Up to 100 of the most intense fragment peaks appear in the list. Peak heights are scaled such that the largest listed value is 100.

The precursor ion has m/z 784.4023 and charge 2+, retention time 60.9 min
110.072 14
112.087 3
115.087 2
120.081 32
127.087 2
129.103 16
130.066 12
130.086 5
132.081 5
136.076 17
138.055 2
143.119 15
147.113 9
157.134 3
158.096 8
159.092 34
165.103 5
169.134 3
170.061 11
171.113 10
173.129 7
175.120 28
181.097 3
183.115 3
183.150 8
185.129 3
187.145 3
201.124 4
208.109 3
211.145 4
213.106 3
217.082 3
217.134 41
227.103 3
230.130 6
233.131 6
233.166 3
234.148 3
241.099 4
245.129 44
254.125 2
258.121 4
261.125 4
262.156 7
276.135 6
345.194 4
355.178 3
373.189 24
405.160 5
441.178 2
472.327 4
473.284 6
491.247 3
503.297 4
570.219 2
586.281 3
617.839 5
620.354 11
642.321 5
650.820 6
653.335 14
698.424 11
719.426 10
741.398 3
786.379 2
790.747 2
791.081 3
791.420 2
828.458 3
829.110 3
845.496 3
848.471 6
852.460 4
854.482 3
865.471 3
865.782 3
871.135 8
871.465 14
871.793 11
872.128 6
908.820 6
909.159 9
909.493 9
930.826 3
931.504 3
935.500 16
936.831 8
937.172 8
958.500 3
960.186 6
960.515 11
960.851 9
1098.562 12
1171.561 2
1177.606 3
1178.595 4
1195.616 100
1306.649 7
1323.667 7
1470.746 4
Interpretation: PFQPYSEVFGLQR
Assignment confidence: 0.50
Not ruled out: PFQPYSEVFGIQR (0.50)
Precursor neutral mass: 1566.790 Da
Peak labels under the best match:
  112.087 imm. R-NH3
  120.081 imm. F
  136.076 imm. Y
  143.119 internal-GL-CO
  171.113 internal-GL
  175.120 y1
  217.082 internal-SE
  217.134 a2
  233.131 internal-PY-CO
  245.129 b2
  261.125 internal-PY
  276.135 internal-FQ
  345.194 a3
  355.178 b3-H2O
  373.189 b3
  473.284 y4
  620.354 y5
  653.335 y11-H2O 2+
  719.426 y6
  848.471 y7
  935.500 y8
  1098.562 y9
  1177.606 y10-H2O
  1178.595 y10-NH3
  1195.616 y10
  1306.649 y11-NH3
  1323.667 y11
  1470.746 y12

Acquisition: The peptides come from proteins digested with trypsin. Dissociation method: HCD.